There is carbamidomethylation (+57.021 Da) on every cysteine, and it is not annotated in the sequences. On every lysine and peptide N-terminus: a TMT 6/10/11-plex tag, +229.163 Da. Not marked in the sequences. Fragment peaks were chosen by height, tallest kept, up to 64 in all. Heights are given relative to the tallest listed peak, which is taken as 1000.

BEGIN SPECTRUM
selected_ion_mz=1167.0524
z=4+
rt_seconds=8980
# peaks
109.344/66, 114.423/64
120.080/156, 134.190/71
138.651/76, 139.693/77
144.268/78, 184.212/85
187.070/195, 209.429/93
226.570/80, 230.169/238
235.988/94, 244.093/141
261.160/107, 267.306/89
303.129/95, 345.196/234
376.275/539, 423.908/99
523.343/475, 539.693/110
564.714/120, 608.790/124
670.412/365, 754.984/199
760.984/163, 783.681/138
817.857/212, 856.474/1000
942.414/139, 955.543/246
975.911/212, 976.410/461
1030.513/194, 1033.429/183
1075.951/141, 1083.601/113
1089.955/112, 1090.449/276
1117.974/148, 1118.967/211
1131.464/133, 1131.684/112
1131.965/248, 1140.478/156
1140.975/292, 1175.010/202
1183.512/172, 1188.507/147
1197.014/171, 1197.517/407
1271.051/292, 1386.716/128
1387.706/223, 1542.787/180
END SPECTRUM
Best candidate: DYGPRPDADSESDNSDNNTIFVQGLGEGVSTDQVGEFFK
Probability correct: 90%
Competing matches: none
Molecular formula: C195[13C]8H304N50[15N]2O74 | Calculated monoisotopic mass: 4664.1832 Da | Precursor mass error: -0.6 ppm | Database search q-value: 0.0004 | Residues the ladder does not order: Y2-D7, A8-D9, S10-D13, N14-D16, F21-E27, G28-V29, S30-D32, G35-E36
Peak annotations:
376.28  y1
523.34  y2
670.41  y3
856.47  y5
955.54  y6
1083.60  y7
1386.72  y10
1542.79  y12
345.20  b1
1030.51  b7
608.79  b9++
817.86  b13++
975.91  b16++
1089.96  b18++
1140.48  b19++
1197.01  b20++
1131.46  b19-H2O++
1131.97  b19-NH3++
1188.51  b20-NH3++
187.07  internal-DA
244.09  internal-DQ
261.16  internal-IF
120.08  imm(F)
230.17  intact tag
976.41  b16++ isotope
1090.45  b18++ isotope
1140.98  b19++ isotope
1197.52  b20++ isotope

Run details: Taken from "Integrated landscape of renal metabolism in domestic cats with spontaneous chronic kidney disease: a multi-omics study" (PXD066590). The sample was taken from Felis catus. The sample: material: kidney cortex. Digested with trypsin. MS/MS acquired on Orbitrap Fusion Lumos.